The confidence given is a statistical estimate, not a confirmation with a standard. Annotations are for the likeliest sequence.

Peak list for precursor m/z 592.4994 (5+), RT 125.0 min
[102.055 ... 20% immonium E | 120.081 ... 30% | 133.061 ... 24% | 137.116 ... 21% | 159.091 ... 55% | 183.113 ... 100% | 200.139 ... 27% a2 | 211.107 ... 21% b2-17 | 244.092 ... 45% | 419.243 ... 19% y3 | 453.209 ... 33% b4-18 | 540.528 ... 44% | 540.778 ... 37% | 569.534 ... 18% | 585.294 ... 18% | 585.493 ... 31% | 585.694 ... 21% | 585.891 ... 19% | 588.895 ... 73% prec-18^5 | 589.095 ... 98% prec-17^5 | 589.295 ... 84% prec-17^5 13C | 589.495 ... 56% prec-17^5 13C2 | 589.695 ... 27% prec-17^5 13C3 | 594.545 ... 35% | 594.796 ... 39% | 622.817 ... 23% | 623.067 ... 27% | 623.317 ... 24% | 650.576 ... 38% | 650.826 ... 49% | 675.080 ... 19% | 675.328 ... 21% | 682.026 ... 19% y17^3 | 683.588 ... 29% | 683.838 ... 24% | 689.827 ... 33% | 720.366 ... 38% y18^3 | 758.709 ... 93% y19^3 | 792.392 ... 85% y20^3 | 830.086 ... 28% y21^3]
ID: QVDQLTN[+0.9840]DKARVEVERDNLAEDIMR
Match probability: 40%
Other contenders: QVDQLTNDKARVEVERDN[+0.9840]LAEDIMR (30%); Q[+0.9840]VDQLTNDKARVEVERDNLAEDIMR (10%); QVDQLTNDKARVEVERDNLAEDIMR selected as M+1 (5%)
Protein match: Vimentin (VIM, P08670)
Residues: 160-184
Precursor neutral mass: 2957.461 Da

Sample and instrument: The analysed material came from Homo sapiens. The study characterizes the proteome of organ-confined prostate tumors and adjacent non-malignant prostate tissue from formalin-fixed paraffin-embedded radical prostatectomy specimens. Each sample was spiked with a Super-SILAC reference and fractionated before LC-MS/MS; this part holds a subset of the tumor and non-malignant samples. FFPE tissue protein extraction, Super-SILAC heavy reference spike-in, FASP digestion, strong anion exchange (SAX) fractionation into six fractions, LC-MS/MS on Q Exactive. The sample: material: prostate tissue (FFPE radical prostatectomy); extract: whole cell protein extract, SAX fractionated; method: Super-SILAC spike-in reference, Q Exactive. Digestion was done with trypsin. Fragmented by HCD.